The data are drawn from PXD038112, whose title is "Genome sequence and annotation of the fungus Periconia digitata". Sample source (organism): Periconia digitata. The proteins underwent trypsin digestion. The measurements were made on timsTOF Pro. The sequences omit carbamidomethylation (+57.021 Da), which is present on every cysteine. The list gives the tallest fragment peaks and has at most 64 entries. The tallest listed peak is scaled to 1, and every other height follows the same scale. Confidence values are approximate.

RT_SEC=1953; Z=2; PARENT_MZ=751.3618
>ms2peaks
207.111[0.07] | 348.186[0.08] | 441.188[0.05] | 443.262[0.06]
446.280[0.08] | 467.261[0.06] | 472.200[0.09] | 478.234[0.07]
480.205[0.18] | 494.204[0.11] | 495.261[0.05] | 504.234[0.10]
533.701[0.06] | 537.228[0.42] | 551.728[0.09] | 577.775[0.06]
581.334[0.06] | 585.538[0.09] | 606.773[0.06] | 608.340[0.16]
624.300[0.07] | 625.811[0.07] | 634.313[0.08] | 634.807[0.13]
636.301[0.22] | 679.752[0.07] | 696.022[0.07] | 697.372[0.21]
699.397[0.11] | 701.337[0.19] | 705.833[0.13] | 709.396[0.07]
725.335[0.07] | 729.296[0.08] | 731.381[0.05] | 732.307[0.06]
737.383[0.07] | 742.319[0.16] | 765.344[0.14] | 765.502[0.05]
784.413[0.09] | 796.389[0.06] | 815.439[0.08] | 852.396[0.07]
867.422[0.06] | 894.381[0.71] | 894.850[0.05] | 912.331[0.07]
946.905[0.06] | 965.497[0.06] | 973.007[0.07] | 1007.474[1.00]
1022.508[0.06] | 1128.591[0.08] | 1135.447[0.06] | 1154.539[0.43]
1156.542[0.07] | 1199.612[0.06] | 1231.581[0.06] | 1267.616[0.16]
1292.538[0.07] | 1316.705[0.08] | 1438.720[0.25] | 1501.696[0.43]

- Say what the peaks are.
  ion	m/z
a2	207.111
b3	348.186
a4	467.261
y4	480.205
b4	495.261
y9 2+	504.234
y5	537.228
y10 2+	577.775
b5	608.340
y11-NH3 2+	625.811
y11 2+	634.313
y6	636.301
b6	737.383
y7	765.344
y8	894.381
b8	965.497
y9	1007.474
b9	1022.508
y10	1154.539
y11	1267.616

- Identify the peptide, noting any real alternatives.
  YALFIEEVGGM[Oxidation]EK - very strong, 99%

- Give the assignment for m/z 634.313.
  Ion: y11 2+. m/z: 634.313. Corresponds to the last 11 residues (LFIEEVGGMEK), charge 2+.

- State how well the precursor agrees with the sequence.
  The calculated value is m/z 751.3658, and the resulting error is -5.3 ppm.